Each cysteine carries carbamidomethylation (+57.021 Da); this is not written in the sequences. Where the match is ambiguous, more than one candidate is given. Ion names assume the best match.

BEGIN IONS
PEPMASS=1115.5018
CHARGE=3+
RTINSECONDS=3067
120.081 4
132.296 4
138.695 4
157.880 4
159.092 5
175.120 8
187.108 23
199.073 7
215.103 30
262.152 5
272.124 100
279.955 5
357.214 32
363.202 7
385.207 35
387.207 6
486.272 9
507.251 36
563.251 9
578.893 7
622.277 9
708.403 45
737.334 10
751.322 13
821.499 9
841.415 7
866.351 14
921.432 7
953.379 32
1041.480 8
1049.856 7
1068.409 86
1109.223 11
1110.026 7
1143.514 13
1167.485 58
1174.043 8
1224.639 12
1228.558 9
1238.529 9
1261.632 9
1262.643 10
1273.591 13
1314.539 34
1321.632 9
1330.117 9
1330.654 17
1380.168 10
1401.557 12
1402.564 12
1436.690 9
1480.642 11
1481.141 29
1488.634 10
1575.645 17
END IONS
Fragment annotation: y1 +R 175.12, y2 +S 262.15, y3 +T 363.20, y5 +GS 507.25, y6 +D 622.28, y7 +E 751.32, y8 +D 866.35, y9 +S 953.38, y10 +D 1068.41, y11 +V 1167.49, y12 +F 1314.54, y13 +S 1401.56, y14 +S 1488.63, y15 +S 1575.65, y29++ 1480.64, b2 +DV 215.10, b3 +G 272.12, b4 +L 385.21, y24-NH3++ 1238.53, b10-H2O 921.43, a2 187.11, a4 357.21, immonium F 120.08, y13 isotope 1402.56, y29++ isotope 1481.14
Top candidate: DVGLPPDSASTALSSELESSSFVDSDEDGSTSR
Match confidence: secure, 99%
Alternatives: n/a
Modified residues: none | Chemical formula: C136H214N36O62 | Monoisotopic mass: 3343.4699 Da | Precursor mass error: +4.1 ppm | Intensity explained: 68% | Cleavages seen: 17 of 32 | Taxon: Homo sapiens | Order not shown by the fragments: D1-V2, P5-E18, G29-S30

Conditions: Taxonomy: Homo sapiens. The peptides result from digestion with trypsin. Precursor fragmentation: HCD.